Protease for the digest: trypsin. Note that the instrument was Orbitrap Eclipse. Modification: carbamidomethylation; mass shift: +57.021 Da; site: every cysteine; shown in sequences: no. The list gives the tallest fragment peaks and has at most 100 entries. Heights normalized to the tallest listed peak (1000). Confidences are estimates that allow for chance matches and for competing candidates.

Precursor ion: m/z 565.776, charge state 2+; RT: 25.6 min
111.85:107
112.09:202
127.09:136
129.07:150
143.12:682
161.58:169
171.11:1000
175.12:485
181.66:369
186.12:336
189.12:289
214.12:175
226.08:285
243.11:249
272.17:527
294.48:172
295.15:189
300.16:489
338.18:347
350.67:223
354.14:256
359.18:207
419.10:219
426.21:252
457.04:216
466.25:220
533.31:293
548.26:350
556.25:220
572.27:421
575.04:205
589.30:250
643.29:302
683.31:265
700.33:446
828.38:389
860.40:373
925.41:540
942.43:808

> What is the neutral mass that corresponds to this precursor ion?
Mass (neutral) 1129.537 Da, computed as (m/z − 1.00728) × 2.

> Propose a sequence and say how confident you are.
#1 VAESGQQQNVA	very strong

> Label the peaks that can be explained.
ion	m/z
y2	189.12
b2	171.11
b3	300.16
b6	572.27
b7	700.33
b8	828.38
b9	942.43
b5-H2O	426.21
b7-NH3	683.31
b9-NH3	925.41
a2	143.12
int(NV-CO)	186.12
int(NV)	214.12
int(QN)	243.11

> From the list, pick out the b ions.
b2, b3, b6, b7, b8 and b9.

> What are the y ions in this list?
y2.